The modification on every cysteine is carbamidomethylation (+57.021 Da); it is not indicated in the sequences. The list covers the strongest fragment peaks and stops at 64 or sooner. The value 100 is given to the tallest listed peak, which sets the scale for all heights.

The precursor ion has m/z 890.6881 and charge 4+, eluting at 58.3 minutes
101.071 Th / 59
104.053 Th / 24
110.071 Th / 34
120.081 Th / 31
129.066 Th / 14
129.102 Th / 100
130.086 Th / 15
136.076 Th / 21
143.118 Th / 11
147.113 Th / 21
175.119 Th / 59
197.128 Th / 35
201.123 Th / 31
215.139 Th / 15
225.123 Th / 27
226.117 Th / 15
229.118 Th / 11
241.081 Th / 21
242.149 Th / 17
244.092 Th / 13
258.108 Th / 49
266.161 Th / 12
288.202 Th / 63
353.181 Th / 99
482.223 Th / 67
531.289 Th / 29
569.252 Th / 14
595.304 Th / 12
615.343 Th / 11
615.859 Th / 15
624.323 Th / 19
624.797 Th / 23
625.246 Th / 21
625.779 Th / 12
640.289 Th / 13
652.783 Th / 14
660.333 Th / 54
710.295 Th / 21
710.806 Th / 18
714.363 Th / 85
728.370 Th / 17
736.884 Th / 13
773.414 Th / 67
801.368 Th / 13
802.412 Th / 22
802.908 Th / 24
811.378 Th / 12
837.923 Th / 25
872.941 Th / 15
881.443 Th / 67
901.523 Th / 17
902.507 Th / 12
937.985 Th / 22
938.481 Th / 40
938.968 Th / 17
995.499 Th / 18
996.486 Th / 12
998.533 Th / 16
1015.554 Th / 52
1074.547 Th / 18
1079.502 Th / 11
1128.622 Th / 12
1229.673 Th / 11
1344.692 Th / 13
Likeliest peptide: EKQLQELEDKQNADISAM[Oxidation]QDTINKLENELR
Estimated probability: 0.90
Monoisotopic mass: 3558.7472 Da | Mass error: -6.7 ppm | Share of listed intensity explained: 30% | Bond coverage: 12 of 29 | Protein match: Neurofilament light polypeptide (NEFL, P07196) | Precursor neutral mass: 3558.723 Da
Marked peaks:
101.071 Th / 59 imm(Q)
104.053 Th / 24 imm(M)
110.071 Th / 34 none
120.081 Th / 31 none
129.066 Th / 14 none
129.102 Th / 100 none
130.086 Th / 15 none
136.076 Th / 21 none
143.118 Th / 11 none
147.113 Th / 21 none
175.119 Th / 59 y1
197.128 Th / 35 none
201.123 Th / 31 none
215.139 Th / 15 none
225.123 Th / 27 none
226.117 Th / 15 none
229.118 Th / 11 none
241.081 Th / 21 none
242.149 Th / 17 none
244.092 Th / 13 none
258.108 Th / 49 none
266.161 Th / 12 none
288.202 Th / 63 y2
353.181 Th / 99 none
482.223 Th / 67 none
531.289 Th / 29 y4
569.252 Th / 14 none
595.304 Th / 12 none
615.343 Th / 11 y10^2
615.859 Th / 15 none
624.323 Th / 19 none
624.797 Th / 23 none
625.246 Th / 21 none
625.779 Th / 12 none
640.289 Th / 13 none
652.783 Th / 14 none
660.333 Th / 54 y5
710.295 Th / 21 none
710.806 Th / 18 none
714.363 Th / 85 none
728.370 Th / 17 y12-NH3^2
736.884 Th / 13 y12^2
773.414 Th / 67 y6
801.368 Th / 13 none
802.412 Th / 22 none
802.908 Th / 24 none
811.378 Th / 12 b21^3
837.923 Th / 25 none
872.941 Th / 15 none
881.443 Th / 67 none
901.523 Th / 17 y7
902.507 Th / 12 none
937.985 Th / 22 none
938.481 Th / 40 none
938.968 Th / 17 none
995.499 Th / 18 none
996.486 Th / 12 none
998.533 Th / 16 b8
1015.554 Th / 52 y8
1074.547 Th / 18 none
1079.502 Th / 11 none
1128.622 Th / 12 y9
1229.673 Th / 11 y10
1344.692 Th / 13 y11

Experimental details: Taxonomy: Homo sapiens. Post-mortem brain tissue from a person with dementia was separated by ultracentrifugation into soluble and aggregated (amyloidal plaque) protein fractions to profile their proteomes and protein deamidation. Tryptic peptides of each preparation were fractionated by ERLIC and each fraction analysed by LC-MS/MS. Fragmentation mode: HCD.